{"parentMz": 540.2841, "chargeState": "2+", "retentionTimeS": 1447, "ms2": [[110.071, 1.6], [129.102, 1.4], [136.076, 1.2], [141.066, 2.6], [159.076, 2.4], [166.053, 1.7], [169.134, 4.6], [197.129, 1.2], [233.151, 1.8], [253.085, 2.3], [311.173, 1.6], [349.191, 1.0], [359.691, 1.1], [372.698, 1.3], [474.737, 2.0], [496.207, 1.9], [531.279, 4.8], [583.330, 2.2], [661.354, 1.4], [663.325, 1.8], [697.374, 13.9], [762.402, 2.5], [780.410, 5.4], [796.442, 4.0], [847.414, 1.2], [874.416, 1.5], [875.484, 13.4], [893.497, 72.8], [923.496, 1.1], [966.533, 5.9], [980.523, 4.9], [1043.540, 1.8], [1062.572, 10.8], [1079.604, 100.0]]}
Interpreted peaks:
| m/z | ion |
|---|---|
| 110.071 | Imm-H |
| 159.076 | a2 |
| 169.134 | internal PV-CO |
| 197.129 | internal PV |
| 233.151 | y2 |
| 311.173 | internal PVN |
| 349.191 | y6++ |
| 474.737 | b9++ |
| 531.279 | precursor-H2O++ |
| 583.330 | y5 |
| 661.354 | internal PVNGRH |
| 697.374 | y6 |
| 796.442 | y7 |
| 847.414 | b8 |
| 875.484 | y8-H2O |
| 893.497 | y8 |
Candidate peptides:
* GEPVNGRHTL (prob. 99%)
Modifications: none | Monoisotopic mass: 1078.5520 Da | Precursor mass error: +1.6 ppm | Backbone bonds with an ion: 6 of 9 | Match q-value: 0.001 | Organism: Homo sapiens | Precursor neutral mass: 1078.554 Da

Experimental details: The sample comes from Homo sapiens. The spectra come from peptides that were not subjected to protease digestion. Instrument of acquisition: Orbitrap Ascend.